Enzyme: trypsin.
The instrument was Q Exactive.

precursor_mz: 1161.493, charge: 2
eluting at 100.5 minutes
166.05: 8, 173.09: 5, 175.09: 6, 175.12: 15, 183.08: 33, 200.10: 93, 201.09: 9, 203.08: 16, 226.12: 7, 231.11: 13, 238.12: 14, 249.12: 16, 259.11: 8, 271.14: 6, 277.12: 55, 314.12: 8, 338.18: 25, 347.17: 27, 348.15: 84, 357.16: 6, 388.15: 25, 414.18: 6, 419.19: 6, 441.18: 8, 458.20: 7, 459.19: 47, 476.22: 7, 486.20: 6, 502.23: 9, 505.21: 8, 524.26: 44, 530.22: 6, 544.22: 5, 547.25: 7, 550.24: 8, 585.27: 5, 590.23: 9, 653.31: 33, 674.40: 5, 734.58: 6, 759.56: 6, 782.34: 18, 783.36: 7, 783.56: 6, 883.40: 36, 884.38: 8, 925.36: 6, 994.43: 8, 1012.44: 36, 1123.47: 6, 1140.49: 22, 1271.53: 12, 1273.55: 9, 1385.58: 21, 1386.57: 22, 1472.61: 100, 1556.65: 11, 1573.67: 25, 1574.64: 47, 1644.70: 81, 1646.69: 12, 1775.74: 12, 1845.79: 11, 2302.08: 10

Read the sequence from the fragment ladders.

With m/z 1161.493 and charge 2+, the precursor has a neutral mass of 2320.971 Da.

We read the y series from the C-terminus, starting from water plus a proton (19.018):
y1 175.12: +156.10 = R
y2 338.18: +163.06 = Y
y3 524.26: +186.08 = W
y4 653.31: +129.05 = E
y5 782.34: +129.03 = E
y6 883.40: +101.06 = T
y7 1012.44: +129.04 = E
y8 1140.49: +128.05 = Q
y9 1271.53: +131.04 = M
y10 1385.58: +114.05 = N
y11 1472.61: +87.03 = S
y12 1573.67: +101.06 = T
y13 1644.70: +71.03 = A
y14 1775.74: +131.04 = M
Delta mass, final y ion to intact peptide (MH+): 546.24 = an unread stretch

Series: b; read from: N-terminus; start: a proton (1.007):
b2 200.10: +199.09 = a mass that would fit A + Q
b3 347.17: +147.07 = F
b4 476.22: +129.05 = E
b5 547.25: +71.03 = A

Together the steps give [199.09]FEAMATSNMQETEEWYR, with each open stretch written as its mass.

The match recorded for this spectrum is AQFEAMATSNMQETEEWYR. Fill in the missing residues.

The gap of 199.09 is AQ, calculated 199.096.
Whole peptide: calculated 2320.973 Da, measured 2320.971.

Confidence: 99%
Annotation: {"173.09": "AT internal", "175.09": "AM-CO internal", "175.12": "y_1", "183.08": "b_2-NH3", "200.10": "b_2", "201.09": "EA internal", "203.08": "AM internal", "249.12": "FE-CO internal", "259.11": "FE-H2O internal", "277.12": "FE internal", "338.18": "y_2", "347.17": "b_3", "348.15": "FEA internal", "458.20": "b_4-H2O", "459.19": "b_4-NH3", "476.22": "b_4", "524.26": "y_3", "530.22": "b_5-NH3", "547.25": "b_5", "653.31": "y_4", "782.34": "y_5", "883.40": "y_6", "994.43": "y_7-H2O", "1012.44": "y_7", "1123.47": "y_8-NH3", "1140.49": "y_8", "1271.53": "y_9", "1385.58": "y_10", "1472.61": "y_11", "1556.65": "y_12-NH3", "1573.67": "y_12", "1644.70": "y_13", "1775.74": "y_14"}